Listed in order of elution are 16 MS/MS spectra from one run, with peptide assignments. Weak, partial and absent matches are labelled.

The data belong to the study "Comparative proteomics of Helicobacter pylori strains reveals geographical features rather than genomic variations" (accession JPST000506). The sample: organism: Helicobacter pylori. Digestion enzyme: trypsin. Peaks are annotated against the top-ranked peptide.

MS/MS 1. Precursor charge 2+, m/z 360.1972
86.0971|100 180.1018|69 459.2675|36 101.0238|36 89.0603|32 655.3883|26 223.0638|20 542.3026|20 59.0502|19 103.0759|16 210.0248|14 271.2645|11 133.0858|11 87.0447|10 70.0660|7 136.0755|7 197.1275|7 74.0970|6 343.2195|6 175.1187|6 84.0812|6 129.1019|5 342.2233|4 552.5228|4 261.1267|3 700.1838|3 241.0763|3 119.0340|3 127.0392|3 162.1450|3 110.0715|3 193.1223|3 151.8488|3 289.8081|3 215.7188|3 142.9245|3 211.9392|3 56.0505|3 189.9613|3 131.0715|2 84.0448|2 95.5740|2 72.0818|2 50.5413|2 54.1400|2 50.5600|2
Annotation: y1 = 175.1187 | y5 = 459.2675 | b2 = 261.1267 | y6-CH4SO = 542.3026 | b2-CH4SO = 197.1275 | imm(V) = 72.0818 | imm(L/I) = 86.0971
Best candidate: LM(ox)VAGGR, 0.70; alternatively another sequence or form, 0.30

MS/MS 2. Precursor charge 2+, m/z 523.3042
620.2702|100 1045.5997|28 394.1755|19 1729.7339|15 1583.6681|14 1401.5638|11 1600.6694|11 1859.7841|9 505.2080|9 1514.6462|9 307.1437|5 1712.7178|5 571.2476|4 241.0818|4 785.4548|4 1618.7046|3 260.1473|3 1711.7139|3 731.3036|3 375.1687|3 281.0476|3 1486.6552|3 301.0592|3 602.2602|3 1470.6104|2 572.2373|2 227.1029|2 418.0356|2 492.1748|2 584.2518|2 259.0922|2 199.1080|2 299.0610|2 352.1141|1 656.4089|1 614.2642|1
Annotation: b6 = 656.4089 | b7 = 785.4548 | precursor = 1045.5997
Best candidate: RVSTVLENK, 0.90
PTMs: none | Calculated monoisotopic mass: 1044.5928 Da | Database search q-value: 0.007 | Protein: Flagellar motor switch protein FliG (fliG, O25119) | Residues: 186-194 | Stretches of unproven order: R1-L6, N8-K9

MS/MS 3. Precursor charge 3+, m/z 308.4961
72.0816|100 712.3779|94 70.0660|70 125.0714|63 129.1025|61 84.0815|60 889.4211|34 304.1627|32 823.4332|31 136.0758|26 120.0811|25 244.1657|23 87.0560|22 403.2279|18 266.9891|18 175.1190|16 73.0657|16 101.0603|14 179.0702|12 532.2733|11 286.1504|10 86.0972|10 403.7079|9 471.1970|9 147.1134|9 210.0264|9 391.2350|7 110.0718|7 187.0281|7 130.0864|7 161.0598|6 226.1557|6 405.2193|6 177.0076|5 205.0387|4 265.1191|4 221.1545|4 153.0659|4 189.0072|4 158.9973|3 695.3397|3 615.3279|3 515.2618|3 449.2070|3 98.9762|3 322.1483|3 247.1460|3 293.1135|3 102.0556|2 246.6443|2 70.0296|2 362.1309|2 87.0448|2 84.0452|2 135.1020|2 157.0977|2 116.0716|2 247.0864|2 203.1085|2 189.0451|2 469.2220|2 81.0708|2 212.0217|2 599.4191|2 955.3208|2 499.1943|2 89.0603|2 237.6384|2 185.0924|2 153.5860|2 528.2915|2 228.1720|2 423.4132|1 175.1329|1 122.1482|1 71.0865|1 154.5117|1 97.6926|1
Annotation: y1 = 147.1134 | y2 = 244.1657 | y3 = 391.2350 | y4 = 528.2915 | y5 = 615.3279 | y6 = 712.3779 | y7++ = 405.2193 | y1-H2O = 129.1025 | y1-NH3 = 130.0864 | y2-H2O = 226.1557 | a1 = 87.0560 | int PSHF = 469.2220 | imm(P) = 70.0660 | imm(K-NH3) = 84.0815 | imm(H) = 110.0718 | imm(F) = 120.0811
Best candidate: NPPSHFPK, 0.99
PTMs: none | Calculated monoisotopic mass: 922.4661 Da | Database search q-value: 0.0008 | Stretches of unproven order: none
Likely co-fragmented peptide: VKYEVER (3+, m/z 308.17): y1 = 175.1190 | b2 = 228.1720 | y2 = 304.1627 | y3 = 403.2279 | y4 = 532.2733 | y5 = 695.3397 | y6 = 823.4332

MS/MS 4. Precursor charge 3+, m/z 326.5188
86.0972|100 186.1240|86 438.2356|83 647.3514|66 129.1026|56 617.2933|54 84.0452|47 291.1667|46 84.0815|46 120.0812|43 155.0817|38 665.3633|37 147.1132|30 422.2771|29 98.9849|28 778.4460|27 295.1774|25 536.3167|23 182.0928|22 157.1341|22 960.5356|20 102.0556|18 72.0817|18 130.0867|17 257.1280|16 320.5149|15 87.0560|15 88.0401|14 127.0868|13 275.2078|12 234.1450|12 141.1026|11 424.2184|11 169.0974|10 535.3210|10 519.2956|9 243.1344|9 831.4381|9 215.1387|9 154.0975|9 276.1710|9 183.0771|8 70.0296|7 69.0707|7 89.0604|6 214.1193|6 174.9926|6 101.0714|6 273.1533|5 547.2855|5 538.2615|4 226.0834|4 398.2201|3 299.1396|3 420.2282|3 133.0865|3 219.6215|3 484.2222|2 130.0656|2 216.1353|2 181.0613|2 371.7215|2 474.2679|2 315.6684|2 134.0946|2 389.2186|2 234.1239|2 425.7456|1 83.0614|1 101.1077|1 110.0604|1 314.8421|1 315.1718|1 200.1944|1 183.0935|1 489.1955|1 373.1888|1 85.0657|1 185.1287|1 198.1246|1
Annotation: y1 = 147.1132 | y2 = 275.2078 | y3 = 422.2771 | y4 = 536.3167 | y5 = 665.3633 | y6 = 778.4460 | b7 = 831.4381 | y1-H2O = 129.1026 | y1-NH3 = 130.0867 | y4-NH3 = 519.2956 | y5-H2O = 647.3514 | b2-H2O = 182.0928 | b2-NH3 = 183.0771 | b3-H2O = 295.1774 | b4-H2O = 424.2184 | b5-H2O = 538.2615 | a1 = 101.0714 | precursor-H2O+++ = 320.5149 | imm(E-H2O) = 84.0452 | imm(K-NH3) = 84.0815 | imm(L/I) = 86.0972 | imm(N) = 87.0560 | imm(K) = 101.1077 | imm(E) = 102.0556 | imm(F) = 120.0812
Best candidate: QAIENFKK, 0.99
PTMs: none | Calculated monoisotopic mass: 976.5342 Da | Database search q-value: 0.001 | Protein: Putative beta-lactamase HcpC (hcpC, O25728) | Residues: 263-270 | Stretches of unproven order: Q1-A2

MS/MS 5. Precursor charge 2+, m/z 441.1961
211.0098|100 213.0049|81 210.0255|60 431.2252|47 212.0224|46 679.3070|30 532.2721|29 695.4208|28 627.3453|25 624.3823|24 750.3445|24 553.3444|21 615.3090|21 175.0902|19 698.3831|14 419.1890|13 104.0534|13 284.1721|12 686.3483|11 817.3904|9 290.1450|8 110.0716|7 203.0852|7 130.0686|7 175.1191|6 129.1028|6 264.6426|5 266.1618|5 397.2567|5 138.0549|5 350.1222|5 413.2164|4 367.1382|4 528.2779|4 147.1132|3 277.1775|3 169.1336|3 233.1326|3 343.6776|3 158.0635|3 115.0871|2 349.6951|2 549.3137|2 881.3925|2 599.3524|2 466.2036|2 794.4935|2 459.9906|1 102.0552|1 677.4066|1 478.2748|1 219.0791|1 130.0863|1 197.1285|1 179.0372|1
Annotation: y1 = 175.1191 | y2 = 290.1450 | y3 = 419.1890 | y4 = 532.2721 | y5 = 679.3070 | y6 = 750.3445 | b2 = 203.0852 | b3 = 350.1222 | y5-CH4SO = 615.3090 | y6-CH4SO = 686.3483 | a2 = 175.0902 | imm(E) = 102.0552 | imm(M) = 104.0534
Best candidate: MAM(ox)IEDR, 0.99
PTMs: oxidation on M3 | Calculated monoisotopic mass: 880.3783 Da | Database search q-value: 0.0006 | Protein: Trigger factor (tig, P56420) | Residues: 414-420 | Stretches of unproven order: none
Likely co-fragmented peptide: KGSSAPVAAGVIHK (3+, m/z 441.26): y1 = 147.1132 | y2 = 284.1721 | y3 = 397.2567 | b5 = 431.2252 | b6 = 528.2779 | y5 = 553.3444 | y6 = 624.3823 | b7 = 627.3453 | y7 = 695.4208 | b8 = 698.3831 | y8 = 794.4935

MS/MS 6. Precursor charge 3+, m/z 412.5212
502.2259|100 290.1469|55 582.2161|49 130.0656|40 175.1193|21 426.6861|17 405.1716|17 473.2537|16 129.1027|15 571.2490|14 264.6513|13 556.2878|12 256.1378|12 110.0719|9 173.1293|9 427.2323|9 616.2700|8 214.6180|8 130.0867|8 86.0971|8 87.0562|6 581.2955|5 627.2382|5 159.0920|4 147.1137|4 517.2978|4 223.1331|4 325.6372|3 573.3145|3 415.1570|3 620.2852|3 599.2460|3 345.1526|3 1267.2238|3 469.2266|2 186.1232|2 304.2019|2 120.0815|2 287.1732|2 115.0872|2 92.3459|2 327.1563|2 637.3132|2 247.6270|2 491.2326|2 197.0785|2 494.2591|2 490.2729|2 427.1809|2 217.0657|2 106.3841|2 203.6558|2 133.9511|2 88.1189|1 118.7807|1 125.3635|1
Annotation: y1 = 175.1193 | y2 = 290.1469 | y3 = 405.1716 | y4 = 502.2259 | y5 = 616.2700 | b2 = 186.1232 | b3 = 287.1732 | b4 = 473.2537 | b5 = 620.2852 | y5-NH3 = 599.2460 | b5-CH4SO = 556.2878 | imm(N) = 87.0562 | imm(W) = 159.0920
Best candidate: KGTWM(ox)NPDDR, 0.99
PTMs: oxidation on M5 | Calculated monoisotopic mass: 1234.5401 Da | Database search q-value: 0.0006 | Stretches of unproven order: K1-G2

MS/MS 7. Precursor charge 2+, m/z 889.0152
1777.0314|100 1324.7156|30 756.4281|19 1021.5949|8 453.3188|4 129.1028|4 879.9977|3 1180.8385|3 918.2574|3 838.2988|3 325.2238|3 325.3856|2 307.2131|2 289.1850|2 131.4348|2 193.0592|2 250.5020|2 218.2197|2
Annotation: y3 = 289.1850 | y7 = 756.4281 | y12 = 1324.7156 | b3 = 325.2238 | b4 = 453.3188 | b9 = 1021.5949 | y1-H2O = 129.1028 | b3-H2O = 307.2131 | precursor-H2O++ = 879.9977 | precursor = 1777.0314
Best candidate: KPVKPVKEDPQELAAK, 0.90
PTMs: none | Calculated monoisotopic mass: 1776.0145 Da | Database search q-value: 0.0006 | Stretches of unproven order: K1-V3, P5-D9, P10-L13, A14-K16

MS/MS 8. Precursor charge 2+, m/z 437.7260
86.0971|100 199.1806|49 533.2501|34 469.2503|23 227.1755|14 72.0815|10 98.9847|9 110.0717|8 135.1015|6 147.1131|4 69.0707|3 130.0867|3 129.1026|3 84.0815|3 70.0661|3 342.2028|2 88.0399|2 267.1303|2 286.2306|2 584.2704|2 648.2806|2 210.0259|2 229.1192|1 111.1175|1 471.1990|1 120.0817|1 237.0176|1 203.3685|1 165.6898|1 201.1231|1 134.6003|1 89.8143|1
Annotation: y4 = 533.2501 | y4++ = 267.1303 | y5 = 648.2806 | b2 = 227.1755 | b3 = 342.2028 | y4-CH4SO = 469.2503 | a2 = 199.1806 | int LD-CO = 201.1231 | int LD = 229.1192 | imm(P) = 70.0661 | imm(L/I) = 86.0971 | imm(D) = 88.0399
Best candidate: ILDPNM(ox)R, 0.60; alternatively another sequence or form, 0.40

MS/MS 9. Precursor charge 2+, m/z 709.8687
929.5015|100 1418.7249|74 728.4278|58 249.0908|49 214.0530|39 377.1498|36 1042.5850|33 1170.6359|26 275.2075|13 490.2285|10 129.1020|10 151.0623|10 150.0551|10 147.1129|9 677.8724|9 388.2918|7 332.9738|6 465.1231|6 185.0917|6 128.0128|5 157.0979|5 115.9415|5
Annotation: y1 = 147.1129 | y2 = 275.2075 | y3 = 388.2918 | y6 = 728.4278 | y8 = 929.5015 | y9 = 1042.5850 | y10 = 1170.6359 | b2 = 249.0908 | b3 = 377.1498 | b4 = 490.2285 | y1-H2O = 129.1020 | b2-CH4SO = 185.0917 | precursor-CH4SO++ = 677.8724 | precursor = 1418.7249
Best candidate: TM(ox)QLSNPNEIKK, 0.99
PTMs: oxidation on M2 | Calculated monoisotopic mass: 1417.7235 Da | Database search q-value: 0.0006 | Protein: Large ribosomal subunit protein uL29 (rpmC, A0A0B2ES87) | Residues: 34-45 | Stretches of unproven order: T1-M2, S5-N6, P7-E9

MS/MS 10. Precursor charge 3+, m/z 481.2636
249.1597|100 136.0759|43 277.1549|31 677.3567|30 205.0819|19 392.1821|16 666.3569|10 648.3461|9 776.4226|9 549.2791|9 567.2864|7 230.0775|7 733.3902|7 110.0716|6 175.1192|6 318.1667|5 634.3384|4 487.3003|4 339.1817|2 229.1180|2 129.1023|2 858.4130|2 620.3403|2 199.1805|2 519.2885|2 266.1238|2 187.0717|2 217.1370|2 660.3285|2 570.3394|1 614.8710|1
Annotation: y1 = 175.1192 | y4 = 519.2885 | y5 = 620.3403 | y6 = 677.3567 | y6++ = 339.1817 | y7 = 776.4226 | b2 = 266.1238 | b5 = 567.2864 | b6 = 666.3569 | b12++ = 634.3384 | y6-NH3 = 660.3285 | b5-H2O = 549.2791 | b6-H2O = 648.3461 | imm(H) = 110.0716
Best candidate: HQTLSVVGTDTKR, 0.99
PTMs: none | Calculated monoisotopic mass: 1440.7685 Da | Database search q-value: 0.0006 | Protein: Beta sliding clamp (dnaN, O25242) | Residues: 165-177 | Stretches of unproven order: H1-Q2, T3-S5, D10-K12

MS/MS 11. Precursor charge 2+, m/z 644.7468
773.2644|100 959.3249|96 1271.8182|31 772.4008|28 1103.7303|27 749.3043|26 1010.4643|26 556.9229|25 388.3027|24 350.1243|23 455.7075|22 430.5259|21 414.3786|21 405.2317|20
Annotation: y6 = 773.2644 | y8 = 959.3249
Best candidate: DLTDAGM(ox)M(ox)DC(cam)K, 0.60; alternatively another sequence or form, 0.40

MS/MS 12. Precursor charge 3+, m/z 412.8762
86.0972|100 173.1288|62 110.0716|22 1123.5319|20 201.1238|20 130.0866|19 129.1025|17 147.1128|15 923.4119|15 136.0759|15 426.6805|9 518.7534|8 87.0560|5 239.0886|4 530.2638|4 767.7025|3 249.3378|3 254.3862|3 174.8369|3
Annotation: y1 = 147.1128 | y7 = 923.4119 | y8++ = 518.7534 | y9 = 1123.5319 | b2 = 201.1238 | y1-H2O = 129.1025 | y1-NH3 = 130.0866 | a2 = 173.1288 | imm(L/I) = 86.0972 | imm(N) = 87.0560
Best candidate: ISLNEEEM(ox)KK, 0.90
PTMs: oxidation on M8 | Calculated monoisotopic mass: 1235.6068 Da | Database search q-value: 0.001 | Stretches of unproven order: N4-K9

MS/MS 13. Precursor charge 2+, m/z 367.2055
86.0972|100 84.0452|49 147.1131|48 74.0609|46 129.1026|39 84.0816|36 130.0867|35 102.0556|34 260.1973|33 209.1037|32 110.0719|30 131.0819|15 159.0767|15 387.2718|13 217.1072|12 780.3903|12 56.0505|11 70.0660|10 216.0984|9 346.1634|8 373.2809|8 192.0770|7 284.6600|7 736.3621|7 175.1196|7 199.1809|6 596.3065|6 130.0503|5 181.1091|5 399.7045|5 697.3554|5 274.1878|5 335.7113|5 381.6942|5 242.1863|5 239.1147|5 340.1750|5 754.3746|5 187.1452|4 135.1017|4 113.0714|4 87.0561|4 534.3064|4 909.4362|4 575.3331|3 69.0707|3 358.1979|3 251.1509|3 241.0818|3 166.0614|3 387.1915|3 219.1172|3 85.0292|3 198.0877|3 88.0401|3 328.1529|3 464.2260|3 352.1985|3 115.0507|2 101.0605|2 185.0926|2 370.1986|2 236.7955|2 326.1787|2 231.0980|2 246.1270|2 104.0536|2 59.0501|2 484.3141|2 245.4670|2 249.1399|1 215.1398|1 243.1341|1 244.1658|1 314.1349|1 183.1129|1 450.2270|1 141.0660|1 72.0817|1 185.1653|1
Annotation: y1 = 175.1196 | y2 = 274.1878 | y3 = 387.2718 | y5 = 575.3331 | b2 = 159.0767 | b3 = 216.0984 | b2-H2O = 141.0660 | b3-H2O = 198.0877 | a1 = 74.0609 | a2 = 131.0819 | precursor-H2O++ = 358.1979 | imm(V) = 72.0817 | imm(L/I) = 86.0972 | imm(M) = 104.0536
Best candidate: TGGMLVR, 0.95
PTMs: none | Calculated monoisotopic mass: 732.3952 Da | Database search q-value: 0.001 | Protein: Oxygen-independent coproporphyrinogen III oxidase (hemN, O25376) | Residues: 430-436 | Stretches of unproven order: T1-G2

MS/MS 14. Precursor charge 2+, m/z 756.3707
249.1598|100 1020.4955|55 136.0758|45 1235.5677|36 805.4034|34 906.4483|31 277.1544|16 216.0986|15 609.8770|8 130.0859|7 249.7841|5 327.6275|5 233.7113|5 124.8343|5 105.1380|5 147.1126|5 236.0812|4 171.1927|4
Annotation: y1 = 147.1126 | y7 = 805.4034 | y8 = 906.4483 | y9 = 1020.4955 | b2 = 277.1544 | y1-NH3 = 130.0859 | a2 = 249.1598 | int SQ = 216.0986 | imm(Y) = 136.0758
Best candidate: LYSQNTTNNESIK, 0.90
PTMs: none | Calculated monoisotopic mass: 1510.7264 Da | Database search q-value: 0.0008 | Stretches of unproven order: L1-Y2, S3-Q4, T7-I12

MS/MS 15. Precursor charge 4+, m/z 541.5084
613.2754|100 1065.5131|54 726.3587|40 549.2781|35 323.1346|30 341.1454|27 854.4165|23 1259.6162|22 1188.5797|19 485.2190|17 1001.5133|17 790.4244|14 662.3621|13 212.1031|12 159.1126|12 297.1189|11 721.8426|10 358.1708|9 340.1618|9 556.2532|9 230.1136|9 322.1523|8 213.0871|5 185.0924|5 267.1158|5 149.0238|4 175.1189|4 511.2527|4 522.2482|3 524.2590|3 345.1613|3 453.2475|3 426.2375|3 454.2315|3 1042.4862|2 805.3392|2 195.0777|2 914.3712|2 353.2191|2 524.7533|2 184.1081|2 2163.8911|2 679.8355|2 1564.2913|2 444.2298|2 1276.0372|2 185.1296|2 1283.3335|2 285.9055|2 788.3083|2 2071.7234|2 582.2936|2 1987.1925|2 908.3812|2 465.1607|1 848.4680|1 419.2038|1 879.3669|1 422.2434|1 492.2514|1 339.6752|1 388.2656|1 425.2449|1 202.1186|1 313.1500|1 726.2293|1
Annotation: y5+++ = 202.1186 | y10 = 1188.5797 | y11 = 1259.6162 | y12++ = 679.8355 | b2 = 185.1296 | b3 = 345.1613 | b4 = 444.2298 | b7 = 805.3392 | b7-NH3 = 788.3083
Best candidate: IAC(cam)VSNC(cam)VAPC(cam)NRGEEAKK, 0.90
PTMs: carbamidomethylation on C3, carbamidomethylation on C7 and carbamidomethylation on C11 | Calculated monoisotopic mass: 2162.0031 Da | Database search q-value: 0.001 | Stretches of unproven order: I1-A2, S5-C7, P10-G14, E15-K19

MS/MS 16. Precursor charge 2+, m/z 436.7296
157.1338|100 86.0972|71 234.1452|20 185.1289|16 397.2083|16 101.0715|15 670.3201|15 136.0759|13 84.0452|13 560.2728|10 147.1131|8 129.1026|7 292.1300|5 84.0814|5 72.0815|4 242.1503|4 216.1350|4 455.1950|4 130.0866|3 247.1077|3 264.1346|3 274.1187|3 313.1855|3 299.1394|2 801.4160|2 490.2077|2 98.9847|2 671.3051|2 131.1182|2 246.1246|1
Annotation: y1 = 147.1131 | y2 = 234.1452 | y3 = 397.2083 | y4 = 560.2728 | y6 = 801.4160 | b2 = 185.1289 | b3 = 313.1855 | y1-H2O = 129.1026 | y1-NH3 = 130.0866 | y2-H2O = 216.1350 | y5-H2O = 670.3201 | y5-NH3 = 671.3051 | a2 = 157.1338 | int LQ = 242.1503 | int QY-CO = 264.1346 | int QY = 292.1300 | int QYY = 455.1950 | imm(Q-NH3) = 84.0452 | imm(K-NH3) = 84.0814 | imm(L/I) = 86.0972 | imm(Q) = 101.0715 | imm(Y) = 136.0759
Best candidate: ALQYYSK, 0.90; alternatively AIQYYSK, 0.10
The I/L forms fit the peaks equally well.
PTMs: none | Calculated monoisotopic mass: 871.4440 Da | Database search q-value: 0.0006 | Protein: Putative beta-lactamase HcpC (hcpC, O25728) | Residues: 120-126 | Stretches of unproven order: none